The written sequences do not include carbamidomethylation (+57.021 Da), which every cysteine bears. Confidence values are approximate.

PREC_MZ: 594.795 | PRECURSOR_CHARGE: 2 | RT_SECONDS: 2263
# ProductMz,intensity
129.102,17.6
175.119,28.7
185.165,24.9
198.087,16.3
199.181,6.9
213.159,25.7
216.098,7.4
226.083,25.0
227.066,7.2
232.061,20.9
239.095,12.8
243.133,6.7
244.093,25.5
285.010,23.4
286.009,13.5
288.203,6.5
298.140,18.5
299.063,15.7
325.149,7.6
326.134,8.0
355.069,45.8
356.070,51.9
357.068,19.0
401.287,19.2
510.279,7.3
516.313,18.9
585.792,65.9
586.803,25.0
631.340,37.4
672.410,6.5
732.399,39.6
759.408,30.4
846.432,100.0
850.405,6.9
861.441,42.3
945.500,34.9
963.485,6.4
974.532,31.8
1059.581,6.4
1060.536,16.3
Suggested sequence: QDVSQDDLIR (confident)
Modified residues: none; Formula: C48H81N15O20; Monoisotopic mass: 1187.5782 Da; Explained intensity: 44%; From protein: Vacuolar-sorting protein SNF8 (SNF8, Q96H20); Position in protein: 137-146; Species: Homo sapiens; Observed mass: 1187.575 Da
Ion assignments:
* 846.432 = y(7)
* 585.792 = p-H2O++
* 631.340 = y(5)
* 945.500 = y(8)
* 175.119 = y(1)
* 244.093 = b(2)
* 226.083 = b(2)-H2O
* 401.287 = y(3)
* 516.313 = y(4)
* 1060.536 = y(9)
* 326.134 = b(3)-NH3
* 325.149 = b(3)-H2O
* 216.098 = a(2)
* 227.066 = b(2)-NH3
* 288.203 = y(2)

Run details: The sample was prepared from Homo sapiens. How were the ions fragmented? By HCD.